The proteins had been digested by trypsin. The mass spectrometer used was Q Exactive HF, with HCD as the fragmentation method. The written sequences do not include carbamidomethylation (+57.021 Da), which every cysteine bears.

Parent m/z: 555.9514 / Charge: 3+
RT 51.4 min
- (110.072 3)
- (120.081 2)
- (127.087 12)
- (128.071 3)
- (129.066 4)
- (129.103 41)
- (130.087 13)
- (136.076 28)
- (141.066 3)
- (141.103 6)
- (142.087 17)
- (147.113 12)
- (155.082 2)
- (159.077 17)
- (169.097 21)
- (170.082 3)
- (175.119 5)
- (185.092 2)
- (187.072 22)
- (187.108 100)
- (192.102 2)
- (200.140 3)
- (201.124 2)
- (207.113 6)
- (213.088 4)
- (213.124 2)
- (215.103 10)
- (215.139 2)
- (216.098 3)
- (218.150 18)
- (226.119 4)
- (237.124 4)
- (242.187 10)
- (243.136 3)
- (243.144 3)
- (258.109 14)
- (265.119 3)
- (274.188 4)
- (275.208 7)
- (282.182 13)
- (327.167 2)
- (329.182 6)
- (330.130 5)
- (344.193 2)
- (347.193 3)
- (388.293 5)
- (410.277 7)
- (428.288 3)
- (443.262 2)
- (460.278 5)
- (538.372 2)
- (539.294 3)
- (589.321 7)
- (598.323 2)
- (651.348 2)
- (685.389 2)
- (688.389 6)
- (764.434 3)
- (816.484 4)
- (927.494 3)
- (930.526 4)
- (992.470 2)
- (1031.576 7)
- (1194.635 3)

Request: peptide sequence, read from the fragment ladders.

The precursor at m/z 555.9514 with charge 3+ has a neutral mass of 1664.832 Da.

For the y series, read from the C-terminus and start from water plus a proton (19.018):
y1 147.113: +128.095 = K
y2 218.150: +71.037 = A
y3 347.193: +129.043 = E
y4 460.278: +113.085 = L/I
y5 589.321: +129.043 = E
y6 688.389: +99.068 = V
y7 816.484: +128.095 = K
y8 930.526: +114.042 = N
y9 1031.576: +101.050 = T
y10 1194.635: +163.059 = Y
Subtract the last y ion from the whole peptide (MH+): 471.20 = an open gap

b ladder as read from the N-terminus, with a proton (1.007) as the base:
b2 215.103: +214.096 = a gap that fits D + V (order open)
b3 330.130: +115.027 = D

b 330.130 plus y 1194.635 differs from the neutral mass plus two protons by 142.08 = a mass that would fit A + A

From these steps alone: <gap 214.096>D<gap 142.08>YTNKVELEAK. L is written for L/I.

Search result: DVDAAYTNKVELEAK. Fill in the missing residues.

214.096 = DV (calculated 214.095)
142.08 = AA (calculated 142.074)
The peptide's calculated mass is 1664.826 Da.

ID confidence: near certain, 99%
Peak annotations:
- 187.11: a2
- 129.10: y1-18
- 136.08: imm. Y
- 187.07: int. DA
- 218.15: y2
- 159.08: int. DA-28
- 258.11: int. DAA
- 130.09: y1-17
- 147.11: y1
- 215.10: b2
- 589.32: y5
- 1031.58: y9
- 688.39: y6
- 329.18: y3-18
- 460.28: y4
- 330.13: b3
- 237.12: int. YT-28
- 930.53: y8
- 816.48: y7
- 265.12: int. YT
- 243.14: int. EL
- 200.14: y2-18
- 243.14: int. NK
- 216.10: int. TN
- 347.19: y3
- 1194.64: y10
- 344.19: int. TNK
- 201.12: y2-17
- 443.26: int. TNKV
- 215.14: int. EL-28